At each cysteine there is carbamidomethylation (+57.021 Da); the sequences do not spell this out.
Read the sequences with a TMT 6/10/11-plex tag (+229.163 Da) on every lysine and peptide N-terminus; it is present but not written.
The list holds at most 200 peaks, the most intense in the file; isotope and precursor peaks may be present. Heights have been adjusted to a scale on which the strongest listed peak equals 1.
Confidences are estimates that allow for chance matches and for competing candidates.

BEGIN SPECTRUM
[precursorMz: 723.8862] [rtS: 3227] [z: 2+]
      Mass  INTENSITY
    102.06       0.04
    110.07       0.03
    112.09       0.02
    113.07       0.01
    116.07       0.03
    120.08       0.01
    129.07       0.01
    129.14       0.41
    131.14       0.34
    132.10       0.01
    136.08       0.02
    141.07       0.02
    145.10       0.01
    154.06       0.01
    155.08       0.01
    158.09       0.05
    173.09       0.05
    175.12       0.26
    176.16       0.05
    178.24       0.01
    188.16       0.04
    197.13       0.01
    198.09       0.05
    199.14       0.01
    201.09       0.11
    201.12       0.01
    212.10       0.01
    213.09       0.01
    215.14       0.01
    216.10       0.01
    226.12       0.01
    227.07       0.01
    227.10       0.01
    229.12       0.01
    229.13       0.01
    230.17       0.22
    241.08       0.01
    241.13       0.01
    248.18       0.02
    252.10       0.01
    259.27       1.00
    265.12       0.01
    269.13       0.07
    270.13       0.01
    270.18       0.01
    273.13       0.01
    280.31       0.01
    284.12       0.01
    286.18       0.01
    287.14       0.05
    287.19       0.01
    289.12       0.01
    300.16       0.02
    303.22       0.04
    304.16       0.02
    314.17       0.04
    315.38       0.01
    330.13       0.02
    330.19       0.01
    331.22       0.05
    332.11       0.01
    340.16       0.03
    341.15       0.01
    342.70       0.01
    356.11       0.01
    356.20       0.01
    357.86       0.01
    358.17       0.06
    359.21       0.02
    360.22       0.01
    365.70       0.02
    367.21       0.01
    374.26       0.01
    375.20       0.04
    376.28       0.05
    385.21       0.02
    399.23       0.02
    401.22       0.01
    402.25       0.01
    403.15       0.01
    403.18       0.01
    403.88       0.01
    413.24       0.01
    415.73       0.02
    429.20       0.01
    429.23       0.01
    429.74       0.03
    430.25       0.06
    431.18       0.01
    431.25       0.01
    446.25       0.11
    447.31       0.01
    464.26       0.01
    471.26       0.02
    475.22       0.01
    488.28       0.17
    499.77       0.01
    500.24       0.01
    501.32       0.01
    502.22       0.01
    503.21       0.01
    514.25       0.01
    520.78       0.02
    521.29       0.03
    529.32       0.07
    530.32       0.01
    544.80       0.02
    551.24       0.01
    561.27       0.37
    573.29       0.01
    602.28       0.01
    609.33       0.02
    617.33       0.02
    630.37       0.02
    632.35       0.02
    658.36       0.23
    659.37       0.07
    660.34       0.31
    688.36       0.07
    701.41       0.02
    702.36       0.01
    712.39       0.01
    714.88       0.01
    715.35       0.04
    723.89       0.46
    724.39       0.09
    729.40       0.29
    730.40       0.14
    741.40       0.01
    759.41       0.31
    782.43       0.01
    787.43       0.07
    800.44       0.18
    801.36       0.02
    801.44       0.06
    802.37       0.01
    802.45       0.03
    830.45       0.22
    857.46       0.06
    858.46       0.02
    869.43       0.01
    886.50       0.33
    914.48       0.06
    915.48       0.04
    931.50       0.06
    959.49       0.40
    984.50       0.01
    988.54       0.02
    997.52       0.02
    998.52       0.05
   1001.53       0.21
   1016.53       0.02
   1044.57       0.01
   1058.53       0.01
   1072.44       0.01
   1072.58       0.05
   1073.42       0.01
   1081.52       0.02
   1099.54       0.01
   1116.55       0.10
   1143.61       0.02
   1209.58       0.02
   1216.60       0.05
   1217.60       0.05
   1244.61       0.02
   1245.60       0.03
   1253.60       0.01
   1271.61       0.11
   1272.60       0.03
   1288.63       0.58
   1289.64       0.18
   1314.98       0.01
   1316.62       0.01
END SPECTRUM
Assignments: 175.12 y1; 304.16 y2; 375.20 y3; 488.28 y4; 617.33 y5; 688.36 y6; 787.43 y7; 886.50 y8; 1001.53 y9; 1116.55 y10; 331.22 b1; 446.25 b2; 561.27 b3; 660.34 b4; 759.41 b5; 830.45 b6; 959.49 b7; 1072.58 b8; 1143.61 b9; 158.09 y1-NH3; 287.14 y2-NH3; 358.17 y3-NH3; 471.26 y4-NH3; 984.50 y9-NH3; 1099.54 y10-NH3; 741.40 b5-H2O; 303.22 a1; 632.35 a4; 802.45 a6; 931.50 a7; 714.88 parent-H2O++; 723.89 parent++; 173.09 internal-AE-CO; 199.14 internal-VV; 201.09 internal-AE; 270.18 internal-VVA; 300.16 internal-VAE; 314.17 internal-DVV; 330.13 internal-DDV; 385.21 internal-DVVA; 399.23 internal-VVAE; 413.24 internal-VAEI; 429.20 internal-DDVV; 102.06 Imm-E; 112.09 Imm-R-NH3; 230.17 intact tag; 129.14 reporter ion; 131.14 reporter ion; 724.39 parent++ M+1
Suggested sequence: TDDVVAEIAER (confident)
Modified residues: only the fixed ones
Molecular formula: C58[13C]4H104N15[15N]O23
Precursor error: +0.9 ppm
Intensity explained: 53%
Backbone bonds with an ion: 10 of 10
From protein: (R,R)-butanediol dehydrogenase (bdhA, O34788)
Protein's organism: Bacillus subtilis
Residues the ladder does not order: none
Probable co-eluting peptide: EAVEAAGGTAEVI (2+, m/z 723.39): 132.10 y1; 360.22 y3; 430.25 b2; 431.25 y4; 529.32 b3; 658.36 b4; 729.40 b5; 800.44 b6; 857.46 b7; 914.48 b8; 1016.53 y11

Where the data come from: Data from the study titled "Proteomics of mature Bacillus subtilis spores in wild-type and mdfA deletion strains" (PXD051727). Biological source: Bacillus subtilis PY79. Experimental condition: strain: PY79; material: mature spores; extract: high pH reversed-phase peptide fraction; fraction: 1. The protease here was trypsin. Acquisition was done on Orbitrap Fusion.